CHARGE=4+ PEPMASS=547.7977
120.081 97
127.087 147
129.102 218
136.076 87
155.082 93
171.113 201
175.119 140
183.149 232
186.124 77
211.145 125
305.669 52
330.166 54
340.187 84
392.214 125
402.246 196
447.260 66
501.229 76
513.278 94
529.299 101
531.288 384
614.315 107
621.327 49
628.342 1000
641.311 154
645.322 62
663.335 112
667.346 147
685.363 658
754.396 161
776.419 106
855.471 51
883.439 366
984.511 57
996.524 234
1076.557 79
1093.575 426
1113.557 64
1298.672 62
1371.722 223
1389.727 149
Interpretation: YK[Carbamyl]ITDIIGKEEGIGPENLR
How sure: 55%
Alternatives: [Carbamyl]-YKITDIIGKEEGIGPENLR (20%); YKITDIIGK[Carbamyl]EEGIGPENLR (15%)
The doubt is over which residue is modified.
Source protein: Acetyl-CoA carboxylase 1 (ACACA, Q13085)
Location: 1780-1798
Taxon: Homo sapiens
Neutral mass: 2187.162 Da
Annotation for the leading candidate:
| m/z | ion |
|---|---|
| 175.119 | y1+ |
| 402.246 | y3+ |
| 531.288 | y4+ |
| 628.342 | y5+ |
| 685.363 | y6+ |
| 855.471 | y8+ |
| 984.511 | y9+ |
| 1113.557 | y10+ |
| 621.327 | y11++ |
| 1298.672 | y12+ |
| 513.278 | y4-H2O+ |
| 305.669 | y5-H2O++ |
| 127.087 | internal GP-CO |
| 155.082 | internal GP |
| 171.113 | internal IG |
| 186.124 | internal GK |
| 330.166 | internal ITD |
| 136.076 | imm. Y |

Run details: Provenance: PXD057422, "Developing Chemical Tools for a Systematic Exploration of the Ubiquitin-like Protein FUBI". The biological material was derived from Homo sapiens. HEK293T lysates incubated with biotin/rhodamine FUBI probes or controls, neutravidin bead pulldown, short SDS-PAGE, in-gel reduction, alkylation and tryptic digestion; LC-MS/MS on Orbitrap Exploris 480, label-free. Recorded for this sample: strain: HEK293T; material: cell lysate pulldown; extract: neutravidin affinity pulldown. Enzymatic digestion was performed using trypsin. Measured on Orbitrap Exploris 480. These are deconvoluted peaks, so an ion of higher charge, the precursor included, can appear at its 1+ m/z.